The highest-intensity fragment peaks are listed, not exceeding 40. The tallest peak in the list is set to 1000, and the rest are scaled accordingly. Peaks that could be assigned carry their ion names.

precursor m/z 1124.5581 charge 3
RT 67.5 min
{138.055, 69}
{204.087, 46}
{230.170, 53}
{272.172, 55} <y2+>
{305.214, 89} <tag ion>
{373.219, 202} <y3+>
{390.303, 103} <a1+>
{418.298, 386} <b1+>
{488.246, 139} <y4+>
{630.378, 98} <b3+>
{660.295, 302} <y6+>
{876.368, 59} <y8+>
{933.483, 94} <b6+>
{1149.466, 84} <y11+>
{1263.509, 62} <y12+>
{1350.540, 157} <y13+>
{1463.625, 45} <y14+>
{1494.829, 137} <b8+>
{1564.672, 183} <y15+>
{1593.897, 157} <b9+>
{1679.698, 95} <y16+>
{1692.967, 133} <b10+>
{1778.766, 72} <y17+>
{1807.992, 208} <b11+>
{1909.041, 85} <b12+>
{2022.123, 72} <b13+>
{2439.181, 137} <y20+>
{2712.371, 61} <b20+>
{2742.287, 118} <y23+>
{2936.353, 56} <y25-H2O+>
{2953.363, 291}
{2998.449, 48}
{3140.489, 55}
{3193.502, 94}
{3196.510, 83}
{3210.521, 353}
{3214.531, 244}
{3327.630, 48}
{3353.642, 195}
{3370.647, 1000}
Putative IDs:
  (+304.21)-LPDSTDK(+304.21)EVVDTLSNGSETDGDDTPR (confidence 99%)
Modifications: a TMTpro tag on the N-terminus and a TMTpro tag on K7
Formula: C127[13C]14H229N33[15N]4O57
Calculated monoisotopic mass: 3370.6509 Da
Cleavages seen: 16 of 25
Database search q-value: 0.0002
Residues the ladder does not order: P2-D3, S4-D6, K7-E8, G16-E18, T19-D20, G21-D22, P25-R26

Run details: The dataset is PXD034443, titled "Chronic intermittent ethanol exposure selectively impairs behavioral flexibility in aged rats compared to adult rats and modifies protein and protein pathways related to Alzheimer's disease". The sample was taken from Rattus norvegicus. Conditions of this sample: material: hippocampus; time: aged (70 weeks old at start); tmt mix: ethanol gavage and water gavage rats; fraction: 14. Digestion: trypsin. Analysis was carried out on Q Exactive HF.